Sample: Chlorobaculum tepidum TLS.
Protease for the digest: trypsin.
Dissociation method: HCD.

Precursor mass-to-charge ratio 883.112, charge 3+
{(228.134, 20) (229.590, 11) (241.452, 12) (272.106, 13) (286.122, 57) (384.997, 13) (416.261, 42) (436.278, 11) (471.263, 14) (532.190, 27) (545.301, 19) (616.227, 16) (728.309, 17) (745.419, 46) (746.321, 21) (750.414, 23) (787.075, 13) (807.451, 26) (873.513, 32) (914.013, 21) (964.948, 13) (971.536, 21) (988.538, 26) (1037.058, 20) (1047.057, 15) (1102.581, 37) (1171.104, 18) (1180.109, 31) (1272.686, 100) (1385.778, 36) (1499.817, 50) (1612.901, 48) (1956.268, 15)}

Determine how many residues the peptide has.
Number of residues: 25.

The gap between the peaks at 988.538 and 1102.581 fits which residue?
Taking the difference yields 114.043, in agreement with asparagine (N), residue mass 114.043.

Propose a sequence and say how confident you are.
ASMPGMMDTILNLGLNDKTVEGLAR (prob. 99%)

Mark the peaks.
internal LN at 228.134; b3-18 at 272.106; internal MPG at 286.122; y4 at 416.261; internal PGMMD at 532.190; y5 at 545.301; y7 at 745.419; y14^2+ at 750.414; y8 at 873.513; y17^2+ at 914.013; y18^2+ at 971.536; y9 at 988.538; y19^2+ at 1037.058; y10 at 1102.581; y22-17^2+ at 1171.104; y12 at 1272.686; y13 at 1385.778; y14 at 1499.817; y15 at 1612.901

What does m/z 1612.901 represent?
The peak at m/z 1612.901 is y15: the last 15 residues (LNLGLNDKTVEGLAR), charge 1+.